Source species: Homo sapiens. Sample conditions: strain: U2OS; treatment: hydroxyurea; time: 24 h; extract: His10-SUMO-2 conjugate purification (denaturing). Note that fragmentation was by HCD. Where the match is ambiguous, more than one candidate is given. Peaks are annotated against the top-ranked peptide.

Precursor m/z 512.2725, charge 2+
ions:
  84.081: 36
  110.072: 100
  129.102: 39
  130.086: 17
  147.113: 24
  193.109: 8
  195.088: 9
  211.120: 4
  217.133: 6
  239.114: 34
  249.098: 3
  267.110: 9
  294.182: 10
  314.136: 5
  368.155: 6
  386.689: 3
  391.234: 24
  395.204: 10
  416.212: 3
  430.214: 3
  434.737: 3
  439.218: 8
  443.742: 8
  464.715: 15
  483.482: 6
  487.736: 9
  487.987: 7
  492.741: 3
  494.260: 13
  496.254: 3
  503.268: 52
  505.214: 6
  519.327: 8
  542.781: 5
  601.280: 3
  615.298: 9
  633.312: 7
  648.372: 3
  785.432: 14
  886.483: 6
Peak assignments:
147.113 → y1
294.182 → y2
391.234 → y3
519.327 → y4
648.372 → y5
785.432 → y6
886.483 → y7
443.742 → y7^2
239.114 → b2
505.214 → b4
633.312 → b5
439.218 → b7^2
129.102 → y1-H2O
130.086 → y1-NH3
434.737 → y7-H2O^2
615.298 → b5-H2O
430.214 → b7-H2O^2
211.120 → a2
503.268 → precursor-H2O^2
249.098 → int HE-H2O
267.110 → int HE
368.155 → int THE
395.204 → int HEK
496.254 → int THEK
84.081 → imm. K-NH3
110.072 → imm. H
Top hit: HTHEKPFK (prob. 99%)
Modified residues: none; Share of listed intensity explained: 82%; Cleavages seen: 7 of 7; Measured neutral mass: 1022.530 Da; Order not shown by the fragments: none